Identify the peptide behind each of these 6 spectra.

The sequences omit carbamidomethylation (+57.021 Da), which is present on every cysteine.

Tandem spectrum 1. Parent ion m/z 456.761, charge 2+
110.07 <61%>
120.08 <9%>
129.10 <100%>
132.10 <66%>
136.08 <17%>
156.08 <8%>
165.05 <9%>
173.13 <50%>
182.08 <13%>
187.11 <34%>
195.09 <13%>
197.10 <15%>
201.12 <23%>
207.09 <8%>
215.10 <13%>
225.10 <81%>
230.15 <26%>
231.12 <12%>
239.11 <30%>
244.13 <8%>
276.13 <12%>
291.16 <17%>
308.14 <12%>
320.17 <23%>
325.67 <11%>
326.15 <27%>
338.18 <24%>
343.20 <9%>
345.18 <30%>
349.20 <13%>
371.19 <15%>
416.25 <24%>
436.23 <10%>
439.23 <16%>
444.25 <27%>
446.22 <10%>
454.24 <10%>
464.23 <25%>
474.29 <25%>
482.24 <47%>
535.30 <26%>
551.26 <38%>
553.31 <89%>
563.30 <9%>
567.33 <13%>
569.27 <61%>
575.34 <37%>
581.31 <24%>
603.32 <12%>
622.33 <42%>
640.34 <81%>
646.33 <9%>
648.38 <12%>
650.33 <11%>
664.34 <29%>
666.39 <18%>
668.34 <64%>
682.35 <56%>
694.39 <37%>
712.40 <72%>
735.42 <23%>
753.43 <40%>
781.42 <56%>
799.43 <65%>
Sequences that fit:
#1 ISHTKDVL	0.99
Calculated monoisotopic mass: 911.5076 Da
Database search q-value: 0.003
Species: Caenorhabditis elegans
Order not shown by the fragments: none
Fragment matches:
110.07 <61%> "Imm-H"
120.08 <9%> "unknown"
129.10 <100%> "unknown"
132.10 <66%> "y1+"
136.08 <17%> "unknown"
156.08 <8%> "unknown"
165.05 <9%> "unknown"
173.13 <50%> "a2+"
182.08 <13%> "unknown"
187.11 <34%> "unknown"
195.09 <13%> "unknown"
197.10 <15%> "unknown"
201.12 <23%> "b2+"
207.09 <8%> "unknown"
215.10 <13%> "unknown"
225.10 <81%> "unknown"
230.15 <26%> "unknown"
231.12 <12%> "unknown"
239.11 <30%> "unknown"
244.13 <8%> "unknown"
276.13 <12%> "unknown"
291.16 <17%> "unknown"
308.14 <12%> "int(SHT-H2O)"
320.17 <23%> "b3-H2O+"
325.67 <11%> "unknown"
326.15 <27%> "int(SHT)"
338.18 <24%> "b3+"
343.20 <9%> "int(KDV)"
345.18 <30%> "int(TKD)"
349.20 <13%> "unknown"
371.19 <15%> "unknown"
416.25 <24%> "unknown"
436.23 <10%> "unknown"
439.23 <16%> "b4+"
444.25 <27%> "int(TKDV)"
446.22 <10%> "unknown"
454.24 <10%> "int(SHTK)"
464.23 <25%> "unknown"
474.29 <25%> "y4+"
482.24 <47%> "int(HTKD)"
535.30 <26%> "unknown"
551.26 <38%> "unknown"
553.31 <89%> "unknown"
563.30 <9%> "unknown"
567.33 <13%> "b5+"
569.27 <61%> "unknown"
575.34 <37%> "y5+"
581.31 <24%> "unknown"
603.32 <12%> "unknown"
622.33 <42%> "unknown"
640.34 <81%> "unknown"
646.33 <9%> "unknown"
648.38 <12%> "unknown"
650.33 <11%> "unknown"
664.34 <29%> "b6-H2O+"
666.39 <18%> "unknown"
668.34 <64%> "unknown"
682.35 <56%> "b6+"
694.39 <37%> "y6-H2O+"
712.40 <72%> "y6+"
735.42 <23%> "unknown"
753.43 <40%> "a7+"
781.42 <56%> "b7+"
799.43 <65%> "y7+"

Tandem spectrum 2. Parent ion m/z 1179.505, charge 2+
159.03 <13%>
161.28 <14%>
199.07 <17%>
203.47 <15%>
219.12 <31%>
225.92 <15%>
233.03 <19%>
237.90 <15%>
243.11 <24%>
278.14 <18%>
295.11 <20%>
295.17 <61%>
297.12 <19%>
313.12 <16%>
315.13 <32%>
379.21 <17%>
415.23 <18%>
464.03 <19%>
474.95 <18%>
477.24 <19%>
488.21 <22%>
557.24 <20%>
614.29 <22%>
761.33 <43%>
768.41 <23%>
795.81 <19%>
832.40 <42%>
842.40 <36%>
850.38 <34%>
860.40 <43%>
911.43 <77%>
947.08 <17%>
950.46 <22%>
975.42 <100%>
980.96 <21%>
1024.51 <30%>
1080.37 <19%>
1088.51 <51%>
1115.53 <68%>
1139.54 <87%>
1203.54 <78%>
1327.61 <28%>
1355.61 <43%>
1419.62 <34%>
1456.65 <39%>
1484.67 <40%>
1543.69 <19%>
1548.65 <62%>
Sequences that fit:
#1 M(+15.99)VDERNVDLDSEESNQGEYL	0.90
Calculated monoisotopic mass: 2356.9965 Da
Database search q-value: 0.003
Species: Caenorhabditis elegans
Order not shown by the fragments: M1-N6, S11-E12, S14-E18, Y19-L20
Fragment matches:
159.03 <13%> "unknown"
161.28 <14%> "unknown"
199.07 <17%> "unknown"
203.47 <15%> "unknown"
219.12 <31%> "a2+"
225.92 <15%> "unknown"
233.03 <19%> "unknown"
237.90 <15%> "unknown"
243.11 <24%> "unknown"
278.14 <18%> "unknown"
295.11 <20%> "unknown"
295.17 <61%> "y2+"
297.12 <19%> "int(QGE-H2O)"
313.12 <16%> "unknown"
315.13 <32%> "int(QGE)"
379.21 <17%> "unknown"
415.23 <18%> "unknown"
464.03 <19%> "unknown"
474.95 <18%> "unknown"
477.24 <19%> "unknown"
488.21 <22%> "unknown"
557.24 <20%> "unknown"
614.29 <22%> "unknown"
761.33 <43%> "b6+"
768.41 <23%> "unknown"
795.81 <19%> "unknown"
832.40 <42%> "a7+"
842.40 <36%> "unknown"
850.38 <34%> "unknown"
860.40 <43%> "b7+"
911.43 <77%> "b8-CH4SO+"
947.08 <17%> "unknown"
950.46 <22%> "unknown"
975.42 <100%> "b8+"
980.96 <21%> "unknown"
1024.51 <30%> "b9-CH4SO+"
1080.37 <19%> "unknown"
1088.51 <51%> "b9+"
1115.53 <68%> "unknown"
1139.54 <87%> "b10-CH4SO+"
1203.54 <78%> "b10+"
1327.61 <28%> "unknown"
1355.61 <43%> "b12-CH4SO+"
1419.62 <34%> "b12+"
1456.65 <39%> "unknown"
1484.67 <40%> "unknown"
1543.69 <19%> "unknown"
1548.65 <62%> "b13+"

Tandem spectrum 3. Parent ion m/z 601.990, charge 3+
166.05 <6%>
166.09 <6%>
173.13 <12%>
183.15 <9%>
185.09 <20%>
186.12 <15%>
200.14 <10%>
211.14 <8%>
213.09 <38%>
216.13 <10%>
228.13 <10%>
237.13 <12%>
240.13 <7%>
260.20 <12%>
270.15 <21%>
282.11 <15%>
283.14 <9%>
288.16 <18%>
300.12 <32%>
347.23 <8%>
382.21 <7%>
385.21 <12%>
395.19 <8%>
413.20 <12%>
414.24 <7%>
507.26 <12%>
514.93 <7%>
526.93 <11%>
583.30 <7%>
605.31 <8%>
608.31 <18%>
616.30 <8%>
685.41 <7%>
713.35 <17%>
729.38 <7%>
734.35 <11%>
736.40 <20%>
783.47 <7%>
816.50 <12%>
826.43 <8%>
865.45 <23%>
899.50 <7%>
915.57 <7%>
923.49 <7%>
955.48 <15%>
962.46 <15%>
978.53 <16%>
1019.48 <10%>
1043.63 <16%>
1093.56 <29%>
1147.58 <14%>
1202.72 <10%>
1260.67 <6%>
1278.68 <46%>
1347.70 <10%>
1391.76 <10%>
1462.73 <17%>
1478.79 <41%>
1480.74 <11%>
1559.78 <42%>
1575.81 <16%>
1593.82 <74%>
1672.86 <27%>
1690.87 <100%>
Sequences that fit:
#1 IPDSIGKDIEKTCSKL	0.99
Calculated monoisotopic mass: 1802.9448 Da
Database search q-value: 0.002
Species: Caenorhabditis elegans
Order not shown by the fragments: G6-K7
Fragment matches:
166.05 <6%> "unknown"
166.09 <6%> "unknown"
173.13 <12%> "unknown"
183.15 <9%> "a2+"
185.09 <20%> "int(PD-CO)"
186.12 <15%> "int(GK)"
200.14 <10%> "unknown"
211.14 <8%> "b2+"
213.09 <38%> "int(PD)"
216.13 <10%> "int(SK)"
228.13 <10%> "unknown"
237.13 <12%> "unknown"
240.13 <7%> "unknown"
260.20 <12%> "y2+"
270.15 <21%> "unknown"
282.11 <15%> "int(PDS-H2O)"
283.14 <9%> "unknown"
288.16 <18%> "unknown"
300.12 <32%> "int(PDS)"
347.23 <8%> "y3+"
382.21 <7%> "unknown"
385.21 <12%> "a4+"
395.19 <8%> "b4-H2O+"
413.20 <12%> "b4+"
414.24 <7%> "int(IGKD)"
507.26 <12%> "y4+"
514.93 <7%> "unknown"
526.93 <11%> "unknown"
583.30 <7%> "unknown"
605.31 <8%> "unknown"
608.31 <18%> "y5+"
616.30 <8%> "unknown"
685.41 <7%> "unknown"
713.35 <17%> "unknown"
729.38 <7%> "unknown"
734.35 <11%> "unknown"
736.40 <20%> "y6+"
783.47 <7%> "unknown"
816.50 <12%> "unknown"
826.43 <8%> "b8+"
865.45 <23%> "y7+"
899.50 <7%> "unknown"
915.57 <7%> "unknown"
923.49 <7%> "unknown"
955.48 <15%> "unknown"
962.46 <15%> "unknown"
978.53 <16%> "y8+"
1019.48 <10%> "unknown"
1043.63 <16%> "unknown"
1093.56 <29%> "y9+"
1147.58 <14%> "unknown"
1202.72 <10%> "unknown"
1260.67 <6%> "y11-H2O+"
1278.68 <46%> "y11+"
1347.70 <10%> "unknown"
1391.76 <10%> "y12+"
1462.73 <17%> "unknown"
1478.79 <41%> "y13+"
1480.74 <11%> "unknown"
1559.78 <42%> "unknown"
1575.81 <16%> "y14-H2O+"
1593.82 <74%> "y14+"
1672.86 <27%> "b15+"
1690.87 <100%> "y15+"

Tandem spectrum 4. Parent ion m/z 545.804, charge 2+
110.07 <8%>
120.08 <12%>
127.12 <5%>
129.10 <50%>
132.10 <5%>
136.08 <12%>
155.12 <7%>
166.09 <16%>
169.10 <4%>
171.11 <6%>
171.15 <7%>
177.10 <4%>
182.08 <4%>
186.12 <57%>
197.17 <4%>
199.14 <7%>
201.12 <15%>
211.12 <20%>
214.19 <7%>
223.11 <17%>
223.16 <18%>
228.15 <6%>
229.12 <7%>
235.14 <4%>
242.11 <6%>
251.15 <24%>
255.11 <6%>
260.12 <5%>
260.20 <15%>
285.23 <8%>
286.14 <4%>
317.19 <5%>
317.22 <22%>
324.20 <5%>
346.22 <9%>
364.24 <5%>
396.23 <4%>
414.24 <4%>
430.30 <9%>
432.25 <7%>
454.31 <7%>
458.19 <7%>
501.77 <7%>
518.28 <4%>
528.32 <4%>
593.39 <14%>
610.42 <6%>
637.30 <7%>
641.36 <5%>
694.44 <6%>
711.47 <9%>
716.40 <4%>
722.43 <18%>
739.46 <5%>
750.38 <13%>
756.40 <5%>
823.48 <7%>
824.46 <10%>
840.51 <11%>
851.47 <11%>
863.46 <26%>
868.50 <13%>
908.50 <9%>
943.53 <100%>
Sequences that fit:
#1 ARIIREEGF	0.99
Calculated monoisotopic mass: 1089.5931 Da
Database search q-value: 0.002
Species: Caenorhabditis elegans
Order not shown by the fragments: A1-R2
Fragment matches:
110.07 <8%> "unknown"
120.08 <12%> "Imm-F"
127.12 <5%> "unknown"
129.10 <50%> "unknown"
132.10 <5%> "unknown"
136.08 <12%> "unknown"
155.12 <7%> "unknown"
166.09 <16%> "y1+"
169.10 <4%> "unknown"
171.11 <6%> "unknown"
171.15 <7%> "unknown"
177.10 <4%> "unknown"
182.08 <4%> "unknown"
186.12 <57%> "unknown"
197.17 <4%> "unknown"
199.14 <7%> "unknown"
201.12 <15%> "unknown"
211.12 <20%> "b2-NH3+"
214.19 <7%> "unknown"
223.11 <17%> "y2+"
223.16 <18%> "unknown"
228.15 <6%> "b2+"
229.12 <7%> "unknown"
235.14 <4%> "unknown"
242.11 <6%> "unknown"
251.15 <24%> "unknown"
255.11 <6%> "unknown"
260.12 <5%> "unknown"
260.20 <15%> "unknown"
285.23 <8%> "unknown"
286.14 <4%> "unknown"
317.19 <5%> "unknown"
317.22 <22%> "unknown"
324.20 <5%> "b3-NH3+"
346.22 <9%> "unknown"
364.24 <5%> "unknown"
396.23 <4%> "unknown"
414.24 <4%> "unknown"
430.30 <9%> "unknown"
432.25 <7%> "unknown"
454.31 <7%> "b4+"
458.19 <7%> "unknown"
501.77 <7%> "y8-NH3++"
518.28 <4%> "unknown"
528.32 <4%> "unknown"
593.39 <14%> "b5-NH3+"
610.42 <6%> "b5+"
637.30 <7%> "y5+"
641.36 <5%> "unknown"
694.44 <6%> "unknown"
711.47 <9%> "a6+"
716.40 <4%> "unknown"
722.43 <18%> "b6-NH3+"
739.46 <5%> "b6+"
750.38 <13%> "y6+"
756.40 <5%> "unknown"
823.48 <7%> "unknown"
824.46 <10%> "unknown"
840.51 <11%> "a7+"
851.47 <11%> "b7-NH3+"
863.46 <26%> "y7+"
868.50 <13%> "b7+"
908.50 <9%> "b8-NH3+"
943.53 <100%> "unknown"

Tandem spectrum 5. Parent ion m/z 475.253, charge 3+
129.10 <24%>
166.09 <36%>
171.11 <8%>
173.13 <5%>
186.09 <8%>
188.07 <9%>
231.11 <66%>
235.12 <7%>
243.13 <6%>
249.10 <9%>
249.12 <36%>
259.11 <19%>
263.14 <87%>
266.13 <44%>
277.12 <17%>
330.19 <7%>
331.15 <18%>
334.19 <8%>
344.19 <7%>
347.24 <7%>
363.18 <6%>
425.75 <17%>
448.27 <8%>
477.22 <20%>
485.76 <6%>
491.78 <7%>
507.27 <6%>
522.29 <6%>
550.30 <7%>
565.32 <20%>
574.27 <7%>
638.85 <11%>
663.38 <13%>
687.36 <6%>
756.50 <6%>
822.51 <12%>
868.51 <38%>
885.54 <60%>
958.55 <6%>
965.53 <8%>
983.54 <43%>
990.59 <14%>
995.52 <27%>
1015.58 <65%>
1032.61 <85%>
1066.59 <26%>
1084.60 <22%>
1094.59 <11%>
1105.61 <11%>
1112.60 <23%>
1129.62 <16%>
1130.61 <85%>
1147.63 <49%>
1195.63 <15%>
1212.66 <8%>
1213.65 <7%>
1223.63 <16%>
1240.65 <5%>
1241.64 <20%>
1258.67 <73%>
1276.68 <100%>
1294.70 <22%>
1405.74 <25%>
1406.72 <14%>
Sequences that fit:
#1 EFDGRRIRVEF	0.98
Calculated monoisotopic mass: 1422.7368 Da
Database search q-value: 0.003
Species: Caenorhabditis elegans
Order not shown by the fragments: G4-R6, R8-V9
Fragment matches:
129.10 <24%> "unknown"
166.09 <36%> "y1+"
171.11 <8%> "unknown"
173.13 <5%> "unknown"
186.09 <8%> "unknown"
188.07 <9%> "unknown"
231.11 <66%> "unknown"
235.12 <7%> "unknown"
243.13 <6%> "unknown"
249.10 <9%> "unknown"
249.12 <36%> "a2+"
259.11 <19%> "b2-H2O+"
263.14 <87%> "unknown"
266.13 <44%> "unknown"
277.12 <17%> "b2+"
330.19 <7%> "unknown"
331.15 <18%> "unknown"
334.19 <8%> "unknown"
344.19 <7%> "unknown"
347.24 <7%> "unknown"
363.18 <6%> "unknown"
425.75 <17%> "unknown"
448.27 <8%> "unknown"
477.22 <20%> "unknown"
485.76 <6%> "unknown"
491.78 <7%> "unknown"
507.27 <6%> "b8-NH3++"
522.29 <6%> "unknown"
550.30 <7%> "y4+"
565.32 <20%> "b9++"
574.27 <7%> "unknown"
638.85 <11%> "y10-H2O++"
663.38 <13%> "y5+"
687.36 <6%> "unknown"
756.50 <6%> "unknown"
822.51 <12%> "unknown"
868.51 <38%> "unknown"
885.54 <60%> "unknown"
958.55 <6%> "unknown"
965.53 <8%> "unknown"
983.54 <43%> "unknown"
990.59 <14%> "unknown"
995.52 <27%> "unknown"
1015.58 <65%> "y8-NH3+"
1032.61 <85%> "y8+"
1066.59 <26%> "unknown"
1084.60 <22%> "unknown"
1094.59 <11%> "unknown"
1105.61 <11%> "unknown"
1112.60 <23%> "b9-NH3+"
1129.62 <16%> "b9+"
1130.61 <85%> "y9-NH3+"
1147.63 <49%> "y9+"
1195.63 <15%> "unknown"
1212.66 <8%> "unknown"
1213.65 <7%> "unknown"
1223.63 <16%> "unknown"
1240.65 <5%> "b10-H2O+"
1241.64 <20%> "b10-NH3+"
1258.67 <73%> "b10+"
1276.68 <100%> "unknown"
1294.70 <22%> "y10+"
1405.74 <25%> "unknown"
1406.72 <14%> "unknown"

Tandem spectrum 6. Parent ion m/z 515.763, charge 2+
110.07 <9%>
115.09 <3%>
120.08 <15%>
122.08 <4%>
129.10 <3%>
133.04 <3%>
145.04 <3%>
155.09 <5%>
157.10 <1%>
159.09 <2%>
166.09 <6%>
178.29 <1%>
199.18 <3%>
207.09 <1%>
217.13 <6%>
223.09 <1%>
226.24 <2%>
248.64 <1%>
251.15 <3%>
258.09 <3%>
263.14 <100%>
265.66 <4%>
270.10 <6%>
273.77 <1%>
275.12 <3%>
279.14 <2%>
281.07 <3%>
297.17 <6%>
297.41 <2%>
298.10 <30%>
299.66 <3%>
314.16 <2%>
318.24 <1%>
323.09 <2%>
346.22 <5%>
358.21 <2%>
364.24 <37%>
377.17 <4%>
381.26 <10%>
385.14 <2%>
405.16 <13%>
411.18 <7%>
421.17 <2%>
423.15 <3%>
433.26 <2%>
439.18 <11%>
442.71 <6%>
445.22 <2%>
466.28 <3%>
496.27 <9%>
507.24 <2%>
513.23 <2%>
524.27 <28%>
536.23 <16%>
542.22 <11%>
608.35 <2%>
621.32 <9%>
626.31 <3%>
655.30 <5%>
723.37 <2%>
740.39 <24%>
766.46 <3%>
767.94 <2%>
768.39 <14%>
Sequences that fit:
#1 LIHCPFPF	0.85
#2 none of these	0.15
Calculated monoisotopic mass: 1029.5106 Da
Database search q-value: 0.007
Species: Caenorhabditis elegans
Order not shown by the fragments: L1-H3
Fragment matches:
110.07 <9%> "Imm-H"
115.09 <3%> "unknown"
120.08 <15%> "Imm-F"
122.08 <4%> "unknown"
129.10 <3%> "unknown"
133.04 <3%> "Imm-C(cam)"
145.04 <3%> "unknown"
155.09 <5%> "unknown"
157.10 <1%> "unknown"
159.09 <2%> "unknown"
166.09 <6%> "y1+"
178.29 <1%> "unknown"
199.18 <3%> "a2+"
207.09 <1%> "unknown"
217.13 <6%> "unknown"
223.09 <1%> "unknown"
226.24 <2%> "unknown"
248.64 <1%> "unknown"
251.15 <3%> "int(IH)"
258.09 <3%> "int(CP)"
263.14 <100%> "y2+"
265.66 <4%> "unknown"
270.10 <6%> "int(HC-CO)"
273.77 <1%> "unknown"
275.12 <3%> "unknown"
279.14 <2%> "unknown"
281.07 <3%> "unknown"
297.17 <6%> "unknown"
297.41 <2%> "unknown"
298.10 <30%> "int(HC)"
299.66 <3%> "unknown"
314.16 <2%> "unknown"
318.24 <1%> "unknown"
323.09 <2%> "unknown"
346.22 <5%> "b3-H2O+"
358.21 <2%> "unknown"
364.24 <37%> "b3+"
377.17 <4%> "unknown"
381.26 <10%> "unknown"
385.14 <2%> "unknown"
405.16 <13%> "int(CPF)"
411.18 <7%> "int(IHC)"
421.17 <2%> "unknown"
423.15 <3%> "unknown"
433.26 <2%> "unknown"
439.18 <11%> "unknown"
442.71 <6%> "unknown"
445.22 <2%> "unknown"
466.28 <3%> "unknown"
496.27 <9%> "a4+"
507.24 <2%> "unknown"
513.23 <2%> "unknown"
524.27 <28%> "b4+"
536.23 <16%> "unknown"
542.22 <11%> "int(HCPF)"
608.35 <2%> "unknown"
621.32 <9%> "b5+"
626.31 <3%> "unknown"
655.30 <5%> "unknown"
723.37 <2%> "unknown"
740.39 <24%> "a6+"
766.46 <3%> "unknown"
767.94 <2%> "unknown"
768.39 <14%> "b6+"

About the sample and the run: Species: Caenorhabditis elegans. Proteolysis was carried out with chymotrypsin.